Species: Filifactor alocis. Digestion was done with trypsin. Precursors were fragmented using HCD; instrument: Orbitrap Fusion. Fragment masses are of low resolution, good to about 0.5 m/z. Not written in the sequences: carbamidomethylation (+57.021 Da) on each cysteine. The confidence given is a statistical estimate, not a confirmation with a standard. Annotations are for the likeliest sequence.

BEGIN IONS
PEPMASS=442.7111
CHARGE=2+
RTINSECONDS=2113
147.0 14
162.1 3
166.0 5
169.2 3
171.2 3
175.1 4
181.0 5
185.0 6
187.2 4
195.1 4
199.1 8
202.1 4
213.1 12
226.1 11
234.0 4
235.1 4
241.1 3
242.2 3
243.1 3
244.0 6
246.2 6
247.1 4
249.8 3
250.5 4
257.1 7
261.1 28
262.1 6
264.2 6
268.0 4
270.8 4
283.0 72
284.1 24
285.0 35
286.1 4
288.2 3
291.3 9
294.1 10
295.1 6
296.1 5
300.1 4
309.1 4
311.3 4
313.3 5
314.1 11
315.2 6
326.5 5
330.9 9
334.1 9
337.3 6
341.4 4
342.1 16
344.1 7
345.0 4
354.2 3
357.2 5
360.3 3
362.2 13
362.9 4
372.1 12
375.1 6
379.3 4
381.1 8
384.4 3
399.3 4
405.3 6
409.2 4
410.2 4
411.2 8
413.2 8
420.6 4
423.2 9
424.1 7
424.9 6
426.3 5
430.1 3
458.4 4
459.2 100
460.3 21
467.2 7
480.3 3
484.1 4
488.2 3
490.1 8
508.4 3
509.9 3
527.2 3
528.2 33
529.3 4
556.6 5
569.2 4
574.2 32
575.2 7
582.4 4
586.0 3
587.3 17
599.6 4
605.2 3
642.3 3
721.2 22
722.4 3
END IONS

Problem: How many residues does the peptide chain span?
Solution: The peptide is 7 residues long.

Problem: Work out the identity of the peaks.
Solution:
147.0 y1
261.1 y2
283.0 a2
344.1 y3-H2O
362.2 y3
459.2 y4
460.3 y4 iso1
574.2 y5
575.2 y5 iso1
721.2 y6 or b6-NH3

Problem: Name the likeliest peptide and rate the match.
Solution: YFDPTNK
P(correct): 0.99

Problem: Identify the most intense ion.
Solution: m/z 459.2 corresponds to y4, i.e. the last 4 residues (PTNK), charge 1+.

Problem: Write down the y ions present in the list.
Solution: y1, y2, y3, y4 and y5.

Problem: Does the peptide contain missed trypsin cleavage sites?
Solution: No.